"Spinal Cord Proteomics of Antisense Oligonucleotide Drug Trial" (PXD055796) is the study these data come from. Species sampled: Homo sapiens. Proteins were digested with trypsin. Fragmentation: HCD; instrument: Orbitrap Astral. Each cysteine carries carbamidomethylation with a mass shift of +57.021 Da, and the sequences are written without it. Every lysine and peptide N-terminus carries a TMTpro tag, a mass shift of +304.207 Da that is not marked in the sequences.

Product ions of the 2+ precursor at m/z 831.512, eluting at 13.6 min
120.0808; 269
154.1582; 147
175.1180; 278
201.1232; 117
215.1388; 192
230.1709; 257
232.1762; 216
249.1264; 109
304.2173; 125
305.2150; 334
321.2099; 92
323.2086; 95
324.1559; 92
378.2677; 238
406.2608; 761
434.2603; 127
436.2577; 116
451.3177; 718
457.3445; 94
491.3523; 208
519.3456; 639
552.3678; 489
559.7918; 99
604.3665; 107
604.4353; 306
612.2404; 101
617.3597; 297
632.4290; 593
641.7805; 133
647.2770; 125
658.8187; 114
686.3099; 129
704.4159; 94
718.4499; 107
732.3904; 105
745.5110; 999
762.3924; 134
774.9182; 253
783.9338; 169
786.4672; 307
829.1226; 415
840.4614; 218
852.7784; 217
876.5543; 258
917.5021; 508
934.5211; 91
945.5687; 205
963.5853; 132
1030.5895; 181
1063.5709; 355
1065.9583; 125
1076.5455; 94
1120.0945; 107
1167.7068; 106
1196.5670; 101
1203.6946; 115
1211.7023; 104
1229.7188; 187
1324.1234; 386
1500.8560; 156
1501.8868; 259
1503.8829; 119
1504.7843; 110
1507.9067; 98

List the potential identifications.
TLLLMSFTK (0.99)

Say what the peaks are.
- y1, 451.32
- y2, 552.37
- y4, 786.47
- y5, 917.50
- y6, 1030.59
- b1, 406.26
- b2, 519.35
- b3, 632.43
- b4, 745.51
- b5, 876.55
- b6, 963.59
- b8, 1211.70
- b6-H2O, 945.57
- a1, 378.27
- a2, 491.35
- a3, 604.44
- F immonium, 120.08
- whole tag, 305.22